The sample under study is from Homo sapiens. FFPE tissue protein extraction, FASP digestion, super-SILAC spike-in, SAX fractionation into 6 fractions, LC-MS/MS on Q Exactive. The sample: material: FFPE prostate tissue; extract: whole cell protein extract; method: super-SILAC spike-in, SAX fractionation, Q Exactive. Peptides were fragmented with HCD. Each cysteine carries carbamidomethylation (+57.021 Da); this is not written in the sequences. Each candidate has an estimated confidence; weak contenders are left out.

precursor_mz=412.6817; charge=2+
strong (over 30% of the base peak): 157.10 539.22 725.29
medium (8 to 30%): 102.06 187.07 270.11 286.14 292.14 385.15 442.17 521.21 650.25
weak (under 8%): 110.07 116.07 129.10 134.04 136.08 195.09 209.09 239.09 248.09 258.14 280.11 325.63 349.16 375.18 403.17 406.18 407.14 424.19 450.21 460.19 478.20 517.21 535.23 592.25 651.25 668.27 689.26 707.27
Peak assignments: {"y1 +D": 134.04, "y3 +GG": 248.09, "y4 +H": 385.15, "y5 +G": 442.17, "y6 +P": 539.22, "y6++": 270.11, "y7 +E": 668.27, "y8 +G": 725.29, "b2 +VG": 157.10, "b3 +E": 286.14, "y6-H2O": 521.21, "y7-H2O": 650.25, "y7-H2O++": 325.63, "y8-H2O": 707.27, "a2": 129.10, "a3": 258.14, "int(GE)": 187.07, "int(GH)": 195.09, "int(PGH)": 292.14, "int(PGHG)": 349.16, "int(PGHGG)": 406.18, "imm E": 102.06, "imm H": 110.07}
Assignment: VGEPGHGGD, 99%
Elemental formula: C33H49N11O14
Explained intensity: 87%
Backbone bonds with an ion: 7 of 8
Precursor neutral mass: 823.349 Da
Stretches of unproven order: none